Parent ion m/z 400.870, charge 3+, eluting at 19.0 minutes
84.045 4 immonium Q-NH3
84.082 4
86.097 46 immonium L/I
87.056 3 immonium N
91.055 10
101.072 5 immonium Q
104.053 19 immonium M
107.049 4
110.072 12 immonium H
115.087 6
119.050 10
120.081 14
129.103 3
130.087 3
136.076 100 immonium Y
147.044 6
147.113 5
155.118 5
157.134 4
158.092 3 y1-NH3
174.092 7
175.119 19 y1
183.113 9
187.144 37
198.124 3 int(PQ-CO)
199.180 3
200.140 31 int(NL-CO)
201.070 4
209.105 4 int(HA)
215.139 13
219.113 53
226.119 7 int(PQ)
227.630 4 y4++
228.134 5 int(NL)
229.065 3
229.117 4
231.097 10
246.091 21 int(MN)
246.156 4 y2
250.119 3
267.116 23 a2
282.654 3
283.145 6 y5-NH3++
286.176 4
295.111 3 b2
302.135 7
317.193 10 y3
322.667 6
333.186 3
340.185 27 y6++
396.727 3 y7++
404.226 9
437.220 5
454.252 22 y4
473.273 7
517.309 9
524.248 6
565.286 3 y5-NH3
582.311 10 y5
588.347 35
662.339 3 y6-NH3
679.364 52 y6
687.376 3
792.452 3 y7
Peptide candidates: {"YMNLPQHAAR": "firm, 99%"}
Chemical formula: C52H81N17O14S
Intensity explained: 59%
Bonds covered: 8 of 9
Order not shown by the fragments: Y1-M2

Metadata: Proteolysis: trypsin. Note that fragmentation was by HCD.